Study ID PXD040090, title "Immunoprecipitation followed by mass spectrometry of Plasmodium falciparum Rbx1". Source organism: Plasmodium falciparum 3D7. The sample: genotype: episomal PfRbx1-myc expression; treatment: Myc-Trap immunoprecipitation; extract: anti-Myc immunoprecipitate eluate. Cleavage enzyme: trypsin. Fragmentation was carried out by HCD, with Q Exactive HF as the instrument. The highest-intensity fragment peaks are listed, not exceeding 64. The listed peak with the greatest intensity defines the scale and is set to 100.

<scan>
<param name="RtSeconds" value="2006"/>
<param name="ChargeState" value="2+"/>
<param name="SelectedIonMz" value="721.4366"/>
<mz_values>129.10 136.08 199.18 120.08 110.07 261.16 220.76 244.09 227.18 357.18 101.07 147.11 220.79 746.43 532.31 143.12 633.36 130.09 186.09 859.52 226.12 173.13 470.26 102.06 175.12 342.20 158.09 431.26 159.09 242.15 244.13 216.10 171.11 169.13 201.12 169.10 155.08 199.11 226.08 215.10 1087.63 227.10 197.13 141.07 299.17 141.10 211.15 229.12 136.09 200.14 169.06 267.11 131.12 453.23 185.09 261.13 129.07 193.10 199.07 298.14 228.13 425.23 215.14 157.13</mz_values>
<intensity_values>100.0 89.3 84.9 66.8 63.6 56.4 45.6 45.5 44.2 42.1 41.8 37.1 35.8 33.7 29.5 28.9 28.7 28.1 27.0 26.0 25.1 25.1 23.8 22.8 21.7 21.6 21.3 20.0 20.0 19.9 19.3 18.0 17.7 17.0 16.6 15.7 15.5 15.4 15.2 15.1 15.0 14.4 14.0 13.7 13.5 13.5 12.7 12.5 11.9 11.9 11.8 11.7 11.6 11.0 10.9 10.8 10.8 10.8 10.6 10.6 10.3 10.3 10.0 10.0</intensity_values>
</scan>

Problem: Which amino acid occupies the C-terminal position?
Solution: Lysine, symbol K.

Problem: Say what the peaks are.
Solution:
  147.11 y1
  261.16 y2
  431.26 y4
  532.31 y5
  633.36 y6
  746.43 y7
  859.52 y8
  1087.63 y10
  227.18 b2
  470.26 b4
  129.10 y1-H2O
  130.09 y1-NH3
  244.13 y2-NH3
  453.23 b4-NH3
  199.18 a2
  342.20 DIL internal
  357.18 IQD internal
  101.07 imm Q

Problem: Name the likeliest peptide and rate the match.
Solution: IIQDILLTTGINK
Chance of being right: 0.99
Could also be: -